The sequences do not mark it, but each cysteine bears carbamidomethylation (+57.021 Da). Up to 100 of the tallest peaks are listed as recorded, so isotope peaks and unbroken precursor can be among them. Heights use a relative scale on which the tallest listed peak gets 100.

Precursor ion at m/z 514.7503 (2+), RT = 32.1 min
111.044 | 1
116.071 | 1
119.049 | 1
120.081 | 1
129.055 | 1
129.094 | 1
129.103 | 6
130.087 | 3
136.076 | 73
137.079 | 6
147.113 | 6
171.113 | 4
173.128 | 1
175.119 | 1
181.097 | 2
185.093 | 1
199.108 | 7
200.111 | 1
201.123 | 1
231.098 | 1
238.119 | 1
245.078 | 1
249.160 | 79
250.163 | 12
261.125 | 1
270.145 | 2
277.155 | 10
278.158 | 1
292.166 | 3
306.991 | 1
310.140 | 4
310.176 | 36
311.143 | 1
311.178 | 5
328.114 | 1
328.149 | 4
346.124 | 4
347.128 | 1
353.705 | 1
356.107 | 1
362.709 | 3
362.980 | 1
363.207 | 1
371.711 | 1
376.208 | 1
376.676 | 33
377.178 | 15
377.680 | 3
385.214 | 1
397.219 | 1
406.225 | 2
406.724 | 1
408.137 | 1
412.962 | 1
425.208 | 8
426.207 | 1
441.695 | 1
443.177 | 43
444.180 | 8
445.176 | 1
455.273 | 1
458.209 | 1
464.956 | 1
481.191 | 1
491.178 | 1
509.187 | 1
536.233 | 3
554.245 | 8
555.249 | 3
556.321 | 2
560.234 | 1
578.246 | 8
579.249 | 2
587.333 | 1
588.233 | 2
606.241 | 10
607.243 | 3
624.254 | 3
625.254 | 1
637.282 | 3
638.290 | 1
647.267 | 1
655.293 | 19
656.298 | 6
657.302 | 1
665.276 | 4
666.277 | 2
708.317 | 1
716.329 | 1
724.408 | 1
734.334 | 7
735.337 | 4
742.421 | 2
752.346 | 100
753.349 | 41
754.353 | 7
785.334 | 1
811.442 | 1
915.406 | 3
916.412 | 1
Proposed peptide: LYPTEDYK 99%
PTMs: none; Elemental formula: C48H69N9O16; Monoisotopic mass: 1027.4862 Da; Cleavages seen: 6 of 7; Taxon: Homo sapiens; Observed mass: 1027.486 Da
Matched peaks: y6+ (752.346), a2+ (249.160), Imm-Y (136.076), int. PTED (443.177), y6+ iso1 (753.349), y2+ (310.176), y6++ (376.676), y5+ (655.293), y6++ iso1 (377.178), a2+ iso1 (250.163), b2+ (277.155), int. PTEDY (606.241), y4+ (554.245), int. PTED iso1 (444.180), y6+ iso2 (754.353), y6-H2O+ (734.334), int. PT (199.108), y1-H2O+ (129.103), y5+ iso1 (656.298), Imm-Y iso1 (137.079), y1+ (147.113), y2+ iso1 (311.178), int. TED (346.124), int. PT-CO (171.113), y5++ (328.149), y6-H2O+ iso1 (735.337), int. PTEDY iso1 (607.243), y2-H2O+ (292.166), y7+ (915.406), y4-H2O+ (536.233), y6++ iso2 (377.680), y5-H2O+ (637.282), y1-NH3+ (130.087), y4+ iso1 (555.249), int. PT-H2O (181.097), b2+ iso1 (278.158), y7+ iso1 (916.412), int. TED iso1 (347.128), int. TE (231.098), int. TED-H2O (328.114), int. ED (245.078), y5-H2O+ iso1 (638.290), int. YP (261.125), int. EDY (408.137), y7++ (458.209), int. TEDY (509.187), int. PT iso1 (200.111), y5+ iso2 (657.302)

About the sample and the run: The origin of the sample is Homo sapiens. Frag. method: HCD.